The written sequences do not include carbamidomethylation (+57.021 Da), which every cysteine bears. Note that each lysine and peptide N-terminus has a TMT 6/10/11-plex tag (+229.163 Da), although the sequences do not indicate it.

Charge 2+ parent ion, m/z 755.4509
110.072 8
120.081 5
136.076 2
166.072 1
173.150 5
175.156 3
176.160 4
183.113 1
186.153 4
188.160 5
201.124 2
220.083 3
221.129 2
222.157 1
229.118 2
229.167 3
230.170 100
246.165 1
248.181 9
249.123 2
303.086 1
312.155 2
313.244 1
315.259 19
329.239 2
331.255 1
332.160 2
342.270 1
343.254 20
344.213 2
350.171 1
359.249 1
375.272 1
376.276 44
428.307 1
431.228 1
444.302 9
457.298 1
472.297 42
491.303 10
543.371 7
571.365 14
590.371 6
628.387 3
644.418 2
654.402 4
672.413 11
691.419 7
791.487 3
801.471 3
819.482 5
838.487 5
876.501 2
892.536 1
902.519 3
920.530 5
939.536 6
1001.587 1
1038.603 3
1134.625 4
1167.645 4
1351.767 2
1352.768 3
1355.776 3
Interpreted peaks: 120.081: imm(F) | 183.113: int. VT-H2O | 201.124: int. VT | 221.129: int. TF-CO | 229.118: int. EV | 230.170: intact tag | 249.123: int. TF | 315.259: a1 | 332.160: int. TFT-H2O | 343.254: b1 | 350.171: int. TFT | 359.249: y1-NH3 | 376.276: y1 | 444.302: a2 | 472.297: b2 | 491.303: y2 | 543.371: a3 | 571.365: b3 | 590.371: y3 | 644.418: a4 | 654.402: b4-H2O | 672.413: b4 | 691.419: y4 | 791.487: a5 | 801.471: b5-H2O | 819.482: b5 | 838.487: y5 | 892.536: a6 | 902.519: b6-H2O | 920.530: b6 | 939.536: y6 | 1001.587: b7-H2O | 1038.603: y7 | 1134.625: b8 | 1167.645: y8
Candidate: IEVTFTVDK
Conf.: confident
Calculated mass: 1508.8856 Da
Precursor mass error: +1.1 ppm
Intensity explained: 82%
Bond coverage: 8 of 8
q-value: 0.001

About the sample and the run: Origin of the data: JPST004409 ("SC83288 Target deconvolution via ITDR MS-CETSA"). The analysed material came from Plasmodium falciparum. Recorded for this sample: run type: fraction series; material: live cells; treatment: SC83288 dose series and vehicle (DMSO); thermal challenge temperature: 37 °C; TMT channels: 10-point SC83288 concentration range and DMSO; fraction: 8. Enzyme used for proteolysis: trypsin. Which instrument and fragmentation? Q Exactive and HCD.